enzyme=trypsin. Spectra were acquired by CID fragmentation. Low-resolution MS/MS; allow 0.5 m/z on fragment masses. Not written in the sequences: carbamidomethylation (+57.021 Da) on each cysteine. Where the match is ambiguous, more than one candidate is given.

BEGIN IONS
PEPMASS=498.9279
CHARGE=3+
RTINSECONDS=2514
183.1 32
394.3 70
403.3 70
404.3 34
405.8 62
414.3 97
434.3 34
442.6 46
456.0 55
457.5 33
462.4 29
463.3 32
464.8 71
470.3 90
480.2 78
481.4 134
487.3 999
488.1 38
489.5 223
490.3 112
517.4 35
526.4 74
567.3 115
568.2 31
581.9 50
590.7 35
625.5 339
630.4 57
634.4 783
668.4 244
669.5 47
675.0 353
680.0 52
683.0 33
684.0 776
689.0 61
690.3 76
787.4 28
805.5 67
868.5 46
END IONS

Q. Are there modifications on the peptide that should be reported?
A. Negative.

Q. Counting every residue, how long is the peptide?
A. 12 residues in total.

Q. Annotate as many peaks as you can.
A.
| m/z | ion |
|---|---|
| 567.3 | y4 |
| 668.4 | y5 +T |
| 805.5 | y6 +H |
| 403.3 | y6^2 |
| 526.4 | y8^2 +FV |
| 590.7 | y9^2 +E |
| 634.4 | y10^2 +S |
| 684.0 | y11^2 +V |
| 690.3 | b6 |
| 414.3 | b7^2 +H |
| 464.8 | b8^2 +T |
| 625.5 | y10-H2O^2 |
| 675.0 | y11-H2O^2 |
| 568.2 | y4+i |
| 669.5 | y5+i |

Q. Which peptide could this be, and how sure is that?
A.
1. KVSEFVHTYTQR, probability 99%

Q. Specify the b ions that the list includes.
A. b6, b7 and b8.